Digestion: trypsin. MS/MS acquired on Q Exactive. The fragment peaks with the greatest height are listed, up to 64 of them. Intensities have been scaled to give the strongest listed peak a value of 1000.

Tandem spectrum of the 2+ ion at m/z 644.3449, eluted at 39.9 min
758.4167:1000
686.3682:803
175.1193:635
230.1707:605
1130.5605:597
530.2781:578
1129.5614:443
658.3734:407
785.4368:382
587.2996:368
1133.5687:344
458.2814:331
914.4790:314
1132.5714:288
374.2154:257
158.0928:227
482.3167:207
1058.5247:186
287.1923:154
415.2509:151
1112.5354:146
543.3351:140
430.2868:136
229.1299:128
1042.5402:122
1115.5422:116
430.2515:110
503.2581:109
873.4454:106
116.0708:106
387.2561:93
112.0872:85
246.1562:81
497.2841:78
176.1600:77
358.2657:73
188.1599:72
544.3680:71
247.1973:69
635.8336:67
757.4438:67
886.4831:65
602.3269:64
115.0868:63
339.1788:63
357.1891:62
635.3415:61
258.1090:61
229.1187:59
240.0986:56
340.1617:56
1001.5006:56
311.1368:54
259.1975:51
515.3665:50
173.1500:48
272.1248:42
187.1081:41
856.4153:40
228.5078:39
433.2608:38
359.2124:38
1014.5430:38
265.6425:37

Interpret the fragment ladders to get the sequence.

The 2+ precursor at m/z 644.3449 corresponds to a neutral mass of 1286.675 Da.

y series | from C-terminus | start H2O + H+ (19.018):
y1 175.1193: +156.1015 = R
y2 246.1562: +71.0369 = A
y3 374.2154: +128.0592 = Q
y4 503.2581: +129.0427 = E
y5 602.3269: +99.0688 = V
y(n) 758.4167: +156.0898 = a mass that would fit R, or G + V
y(n) 873.4454: +115.0287 = D
y(n) 1001.5006: +128.0552 = Q
Gap from the last y ion to MH+: 286.18 = G with the terminal +229.16

Reading the b ions from the N-terminus, with a proton (1.007) as the start:
b1 287.1923: +286.1850 = G with the terminal +229.16
b2 415.2509: +128.0586 = Q
b3 530.2781: +115.0272 = D
b4 587.2996: +57.0215 = G
b5 686.3682: +99.0686 = V
b6 785.4368: +99.0686 = V
b7 914.4790: +129.0422 = E
b8 1042.5402: +128.0612 = Q
From the final b ion to the full peptide (MH+, water subtracted): 227.13 = a mass that would fit A + R, or L/I + N, or Q + V

The match is the peptide [TMT6plex]-GQDGVVEQAR. Its calculated mass is 1286.678 Da.

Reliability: 99%
Assignments: y1 +R at 175.12, y2 +A at 246.16, y3 +Q at 374.22, y4 +E at 503.26, y5 +V at 602.33, y7 +GV at 758.42, y8 +D at 873.45, y9 +Q at 1001.50, b1 +[TMT6plex]-G at 287.19, b2 +Q at 415.25, b3 +D at 530.28, b4 +G at 587.30, b5 +V at 686.37, b6 +V at 785.44, b7 +E at 914.48, b8 +Q at 1042.54, y1-NH3 at 158.09, y2-NH3 at 229.13, y3-NH3 at 357.19, y8-NH3 at 856.42, a1 at 259.20, a2 at 387.26, a5 at 658.37, a6 at 757.44, a7 at 886.48, a8 at 1014.54, precursor-H2O 2+ at 635.34, precursor-NH3 2+ at 635.83, internal VE at 229.12, internal EQ-H2O at 240.10, internal EQ at 258.11, internal DGV at 272.12, immonium R-NH3 at 112.09, whole tag at 230.17